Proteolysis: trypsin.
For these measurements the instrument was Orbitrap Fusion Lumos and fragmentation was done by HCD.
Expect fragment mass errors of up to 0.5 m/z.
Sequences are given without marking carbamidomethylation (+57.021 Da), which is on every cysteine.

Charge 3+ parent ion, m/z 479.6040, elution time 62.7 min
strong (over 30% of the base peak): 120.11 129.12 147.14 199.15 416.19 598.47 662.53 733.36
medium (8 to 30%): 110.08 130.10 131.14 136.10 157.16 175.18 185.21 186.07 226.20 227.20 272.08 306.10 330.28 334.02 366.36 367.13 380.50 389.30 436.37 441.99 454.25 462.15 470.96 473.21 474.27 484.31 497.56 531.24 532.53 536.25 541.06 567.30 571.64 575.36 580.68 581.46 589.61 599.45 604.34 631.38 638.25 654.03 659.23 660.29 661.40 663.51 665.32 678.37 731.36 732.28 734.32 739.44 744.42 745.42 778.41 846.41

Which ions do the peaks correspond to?
129.12: y1-H2O
598.47: y10++
662.53: y11++
147.14: y1
120.11: immonium F
659.23: b6
330.28: b6++
778.41: y6
665.32: y5
541.06: y9++
531.24: b5
536.25: y4
497.56: y8++

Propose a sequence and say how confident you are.
LKDSSKLEEFIK
Probability: 99%

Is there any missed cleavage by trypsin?
Total missed: 2 (after K2 and K6).

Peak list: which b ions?
b5 and b6.